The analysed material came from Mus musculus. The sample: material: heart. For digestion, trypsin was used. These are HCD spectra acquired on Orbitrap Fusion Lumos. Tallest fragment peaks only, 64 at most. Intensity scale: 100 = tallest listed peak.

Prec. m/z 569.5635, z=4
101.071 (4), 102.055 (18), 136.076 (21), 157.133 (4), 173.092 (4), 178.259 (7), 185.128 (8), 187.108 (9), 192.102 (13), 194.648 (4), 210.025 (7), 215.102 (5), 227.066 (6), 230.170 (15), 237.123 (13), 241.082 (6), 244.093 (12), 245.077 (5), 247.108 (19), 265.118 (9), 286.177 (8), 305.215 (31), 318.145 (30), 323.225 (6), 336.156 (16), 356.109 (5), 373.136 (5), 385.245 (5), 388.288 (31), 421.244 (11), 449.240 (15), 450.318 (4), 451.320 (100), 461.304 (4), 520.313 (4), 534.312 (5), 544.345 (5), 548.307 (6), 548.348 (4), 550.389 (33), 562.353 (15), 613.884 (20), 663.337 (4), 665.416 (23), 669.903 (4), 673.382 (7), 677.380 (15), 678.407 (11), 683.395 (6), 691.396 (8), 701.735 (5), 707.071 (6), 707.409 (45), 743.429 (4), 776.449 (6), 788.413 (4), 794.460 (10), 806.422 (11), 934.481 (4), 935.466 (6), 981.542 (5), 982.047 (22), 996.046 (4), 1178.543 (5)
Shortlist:
1. YTALVDQEEK(+304.21)EDVK(+304.21) | 0.99
PTMs: a TMTpro tag on K10 and a TMTpro tag on K14 | Formula: C88[13C]14H165N19[15N]4O34 | Mass error: +0.4 ppm | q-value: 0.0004 | Organism: Mus musculus | Order not shown by the fragments: Y1-T2, Q7-E8
What each peak is:
immonium Q: 101.071
immonium E: 102.055
immonium Y: 136.076
AL-CO internal: 157.133
TA internal: 173.092
AL internal: 185.128
VD-CO internal: 187.108
VD internal: 215.102
ED-H2O internal: 227.066
a2: 237.123
DQ internal: 244.093
ED internal: 245.077
b2-H2O: 247.108
b2: 265.118
TAL internal: 286.177
tag ion: 305.215
b3-H2O: 318.145
b3: 336.156
DQE internal: 373.136
TALV internal: 385.245
a4: 421.244
b4: 449.240
y1: 451.320
a5: 520.313
EK(+304.21)-H2O internal: 544.345
b5: 548.307
y2: 550.389
EK(+304.21) internal: 562.353
y5++: 613.884
b6: 663.337
y3: 665.416
EEK(+304.21)-H2O internal: 673.382
K(+304.21)ED internal: 677.380
y6++: 678.407
EEK(+304.21) internal: 691.396
y4-H2O: 776.449
y4: 794.460
EK(+304.21)ED internal: 806.422